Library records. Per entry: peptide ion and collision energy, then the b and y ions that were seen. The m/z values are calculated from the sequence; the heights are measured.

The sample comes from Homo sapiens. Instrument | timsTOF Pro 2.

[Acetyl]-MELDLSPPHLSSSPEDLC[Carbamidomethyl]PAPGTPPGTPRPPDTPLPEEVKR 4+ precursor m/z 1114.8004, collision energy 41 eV
* 303.101|540 [b2]
* 416.185|299 [b3]
* 531.212|455 [b4]
* 531.325|377 [y4]
* 644.296|547 [b5]
* 689.372|32 [y12++]
* 731.328|544 [b6]
* 757.420|242 [y6]
* 889.401|235 [b16++]
* 943.510|213 [y17++]
* 945.943|249 [b17++]
* 967.557|114 [y8]
* 992.037|637 [y18++]
* 1025.958|313 [b18++]
* 1068.605|270 [y9]
* 1071.071|68 [y20++]
* 1074.485|164 [b19++]
* 1110.003|288 [b20++]
* 1119.598|569 [y21++]
* 1155.116|402 [y22++]
* 1203.642|999 [y23++]
* 1237.564|327 [b23++]
* 1262.609|160 [b11]
* 1283.658|348 [y24++]
* 1340.200|203 [y25++]
* 1349.641|185 [b12]
* 1436.673|85 [b13]
* 1510.761|213 [y28++]

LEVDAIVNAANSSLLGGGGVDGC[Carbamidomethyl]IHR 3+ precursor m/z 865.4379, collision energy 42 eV
* 243.134|999 [b2]
* 312.178|340 [y2]
* 342.202|72 [b3]
* 457.219|581 [y8++]
* 457.229|274 [b4]
* 485.730|490 [y9++]
* 514.241|555 [y10++]
* 528.266|477 [b5]
* 542.751|248 [y11++]
* 585.293|464 [y4]
* 599.293|783 [y12++]
* 641.350|555 [b6]
* 642.314|685 [y5]
* 655.835|731 [y13++]
* 740.419|372 [b7]
* 757.341|607 [y6]
* 835.407|568 [y17++]
* 854.462|653 [b8]
* 856.409|379 [y7]
* 870.926|366 [y18++]
* 913.431|607 [y8]
* 925.499|470 [b9]
* 927.947|620 [y19++]
* 970.452|588 [y9]
* 977.482|568 [y20++]
* 996.536|503 [b10]
* 1027.474|758 [y10]
* 1034.024|914 [y21++]
* 1069.542|646 [y22++]
* 1084.495|464 [y11]
* 1110.579|340 [b11]
* 1127.056|718 [y23++]
* 1176.590|509 [y24++]
* 1197.579|542 [y12]
* 1197.611|320 [b12]
* 1397.695|340 [y14]

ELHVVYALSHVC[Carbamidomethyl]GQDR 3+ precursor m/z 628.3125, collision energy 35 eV
* 243.134|156 [b2]
* 290.146|160 [y2]
* 367.666|160 [y6++]
* 380.193|457 [b3]
* 436.196|435 [y7++]
* 463.261|202 [b8++]
* 475.226|457 [y4]
* 479.261|239 [b4]
* 479.712|271 [y8++]
* 536.254|366 [y9++]
* 571.772|346 [y10++]
* 575.306|208 [b10++]
* 578.330|352 [b5]
* 635.257|710 [y5]
* 653.304|194 [y11++]
* 702.838|748 [y12++]
* 733.366|154 [b13++]
* 734.325|999 [y6]
* 741.393|206 [b6]
* 752.372|352 [y13++]
* 812.430|340 [b7]
* 820.902|759 [y14++]
* 871.384|186 [y7]
* 925.514|93 [b8]
* 958.416|435 [y8]
* 1012.546|144 [b9]
* 1071.500|138 [y9]
* 1142.537|53 [y10]

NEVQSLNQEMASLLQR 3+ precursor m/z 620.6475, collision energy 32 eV
* 303.178|999 [y2]
* 416.262|698 [y3]
* 471.220|811 [b4]
* 529.346|584 [y4]
* 558.252|537 [b5]
* 616.378|707 [y5]
* 687.415|434 [y6]
* 808.925|829 [y14++]
* 818.455|641 [y7]
* 913.437|349 [b8]
* 947.498|575 [y8]
* 1042.480|179 [b9]
* 1075.556|320 [y9]

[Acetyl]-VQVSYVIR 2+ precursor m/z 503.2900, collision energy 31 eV
* 288.203|572 [y2]
* 387.271|548 [y3]
* 550.335|668 [y4]
* 637.367|999 [y5]
* 864.494|156 [y7]

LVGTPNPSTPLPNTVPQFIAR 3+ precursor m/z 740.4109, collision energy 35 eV
* 213.160|386 [b2]
* 366.214|992 [y6++]
* 371.229|455 [b4]
* 571.819|765 [y10++]
* 582.325|372 [b6]
* 634.367|593 [y5]
* 679.377|427 [b7]
* 731.420|999 [y6]
* 819.454|710 [y15++]
* 830.488|593 [y7]
* 867.457|282 [b9]
* 931.536|634 [y8]
* 1077.594|351 [b11]
* 1142.632|531 [y10]
* 1288.690|234 [b13]

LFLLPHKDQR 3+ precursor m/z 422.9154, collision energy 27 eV
* 261.160|260 [b2]
* 273.653|468 [y4++]
* 303.178|416 [y2]
* 342.183|343 [y5++]
* 390.709|999 [y6++]
* 418.204|340 [y3]
* 447.251|187 [y7++]
* 546.299|583 [y4]
* 577.327|375 [y9++]
* 683.358|333 [y5]
* 780.411|662 [y6]
* 893.495|302 [y7]

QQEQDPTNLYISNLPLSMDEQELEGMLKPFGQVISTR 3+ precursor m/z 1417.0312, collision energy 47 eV
* 386.167|962 [b3]
* 1004.552|426 [y9]
* 1054.480|999 [b9]
* 1132.647|804 [y10]
* 1330.627|548 [b11]
* 1416.717|524 [y25++]
* 1417.659|877 [b12]
* 1460.233|268 [y26++]

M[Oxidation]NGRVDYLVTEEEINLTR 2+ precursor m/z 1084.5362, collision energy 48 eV
* 745.420|999 [y6]
* 965.451|934 [b8]
* 1003.505|868 [y8]
* 1064.519|147 [b9]
* 1165.567|884 [b10]
* 1203.622|639 [y10]
* 1294.610|147 [b11]

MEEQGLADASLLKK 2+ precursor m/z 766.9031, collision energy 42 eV
* 261.090|238 [b2]
* 388.292|538 [y3]
* 390.133|664 [b3]
* 501.376|859 [y4]
* 518.192|545 [b4]
* 575.213|335 [b5]
* 588.408|335 [y5]
* 659.445|761 [y6]
* 688.297|734 [b6]
* 759.334|587 [b7]
* 774.472|657 [y7]
* 845.509|412 [y8]
* 874.361|601 [b8]
* 945.398|377 [b9]
* 958.593|230 [y9]
* 1015.615|999 [y10]
* 1032.430|168 [b10]
* 1143.673|524 [y11]
* 1258.598|203 [b12]
* 1272.716|321 [y12]
* 1401.758|776 [y13]

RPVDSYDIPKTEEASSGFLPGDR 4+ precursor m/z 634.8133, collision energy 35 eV
* 347.167|532 [y3]
* 353.230|274 [b3]
* 444.220|999 [y4]
* 468.257|349 [b4]
* 473.735|564 [b8++]
* 522.261|398 [b9++]
* 555.289|741 [b5]
* 557.304|988 [y5]
* 568.273|473 [y11++]
* 636.833|247 [b11++]
* 701.354|279 [b12++]
* 704.373|306 [y6]
* 718.352|430 [b6]
* 761.394|311 [y7]
* 765.875|542 [b13++]
* 795.892|440 [y15++]
* 801.394|559 [b14++]
* 833.379|569 [b7]
* 848.426|306 [y8]
* 888.426|500 [b16++]
* 916.937|827 [b17++]
* 935.458|333 [y9]
* 946.463|575 [b8]
* 990.471|682 [b18++]
* 991.479|457 [y18++]
* 1006.495|301 [y10]
* 1171.611|392 [b10]

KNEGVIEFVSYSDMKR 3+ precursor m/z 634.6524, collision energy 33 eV
* 528.278|701 [b5]
* 549.281|815 [y4]
* 636.313|96 [y5]
* 770.404|999 [b7]
* 799.377|570 [y6]
* 886.409|359 [y7]
* 887.427|771 [y15++]
* 917.473|377 [b8]
* 1016.541|614 [b9]
* 1103.573|561 [b10]

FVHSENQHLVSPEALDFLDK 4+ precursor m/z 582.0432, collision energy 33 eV
* 247.144|305 [b2]
* 262.140|265 [y2]
* 375.224|500 [y3]
* 375.705|62 [y6++]
* 384.203|251 [b3]
* 411.224|243 [y7++]
* 471.235|197 [b4]
* 490.223|735 [b8++]
* 522.292|194 [y4]
* 524.271|294 [y9++]
* 546.765|489 [b9++]
* 596.299|500 [b10++]
* 600.278|283 [b5]
* 637.319|999 [y5]
* 639.815|880 [b11++]
* 688.341|227 [b12++]
* 714.321|140 [b6]
* 750.403|421 [y6]
* 752.863|419 [b13++]
* 788.381|275 [b14++]
* 806.422|27 [y14++]
* 821.440|410 [y7]
* 842.379|346 [b7]
* 863.444|192 [y15++]
* 950.483|132 [y8]
* 979.438|243 [b8]
* 1032.513|189 [b18++]
* 1047.536|216 [y9]
* 1089.545|54 [y19++]
* 1092.522|151 [b9]
* 1134.568|81 [y10]
* 1191.591|243 [b10]
* 1278.623|116 [b11]

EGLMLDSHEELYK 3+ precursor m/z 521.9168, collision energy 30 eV
* 310.176|756 [y2]
* 409.706|348 [y6++]
* 423.260|401 [y3]
* 431.196|631 [b4]
* 453.222|717 [y7++]
* 510.735|723 [y8++]
* 552.303|539 [y4]
* 567.277|999 [y9++]
* 632.798|946 [y10++]
* 681.345|651 [y5]
* 689.340|381 [y11++]
* 717.850|579 [y12++]
* 818.404|263 [y6]
* 905.436|513 [y7]
* 1020.463|421 [y8]
* 1133.547|644 [y9]
* 1264.588|848 [y10]